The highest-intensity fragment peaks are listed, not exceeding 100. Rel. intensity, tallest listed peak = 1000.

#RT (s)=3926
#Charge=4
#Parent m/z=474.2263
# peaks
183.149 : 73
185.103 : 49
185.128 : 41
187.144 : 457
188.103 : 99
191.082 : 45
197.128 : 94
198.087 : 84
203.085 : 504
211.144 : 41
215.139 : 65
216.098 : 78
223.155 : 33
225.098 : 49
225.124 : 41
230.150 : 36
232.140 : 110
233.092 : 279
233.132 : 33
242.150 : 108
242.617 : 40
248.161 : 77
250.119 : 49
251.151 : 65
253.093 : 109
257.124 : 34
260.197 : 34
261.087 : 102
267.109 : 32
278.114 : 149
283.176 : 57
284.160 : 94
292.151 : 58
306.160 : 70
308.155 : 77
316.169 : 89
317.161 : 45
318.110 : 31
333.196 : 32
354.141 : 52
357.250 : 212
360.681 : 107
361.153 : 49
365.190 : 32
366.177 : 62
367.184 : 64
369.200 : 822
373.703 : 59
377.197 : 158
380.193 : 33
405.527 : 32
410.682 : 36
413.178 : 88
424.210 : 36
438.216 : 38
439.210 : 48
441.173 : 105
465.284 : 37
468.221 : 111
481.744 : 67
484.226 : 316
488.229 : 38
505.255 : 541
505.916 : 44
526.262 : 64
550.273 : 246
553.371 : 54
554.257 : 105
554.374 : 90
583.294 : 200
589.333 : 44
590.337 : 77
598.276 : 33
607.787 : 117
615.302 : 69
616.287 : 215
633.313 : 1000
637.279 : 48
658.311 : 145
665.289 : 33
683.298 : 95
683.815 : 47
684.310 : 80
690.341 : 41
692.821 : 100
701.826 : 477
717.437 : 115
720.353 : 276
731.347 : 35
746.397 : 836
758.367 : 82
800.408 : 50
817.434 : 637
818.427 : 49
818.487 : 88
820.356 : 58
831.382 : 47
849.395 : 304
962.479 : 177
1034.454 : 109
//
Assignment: YNTLSTDHLEHVDHGR - 99%
Precursor mass error: -0.2 ppm
Cleavages seen: 13 of 15
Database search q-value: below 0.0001
Precursor neutral mass: 1892.876 Da
Matched peaks: 369.20 is y3; 701.83 is y12^2+; 484.23 is y4; 849.40 is y7; 720.35 is y6; 550.27 is y9^2+; 583.29 is y5; 962.48 is y8; 278.11 is b2; 658.31 is y11^2+; 607.79 is y10^2+; 468.22 is y12^3+; 232.14 is y2; 360.68 is y6^2+; 441.17 is internal STDH; 261.09 is b2-NH3; 692.82 is y12-H2O^2+; 758.37 is y13^2+; 481.74 is y8^2+; 367.18 is y9^3+; 366.18 is internal DHL; 292.15 is y5^2+; 354.14 is internal TDH; 361.15 is b3-H2O; 185.10 is y3^2+; 250.12 is a2; 439.21 is y11^3+; 831.38 is y7-H2O; 505.92 is y13^3+; 242.62 is y4^2+; 380.19 is internal HLE; 405.53 is y10^3+

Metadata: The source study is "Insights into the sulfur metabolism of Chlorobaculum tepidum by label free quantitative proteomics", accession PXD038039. Taxonomy: Chlorobaculum tepidum TLS. Proteins were proteolysed with trypsin. Fragmentation | HCD.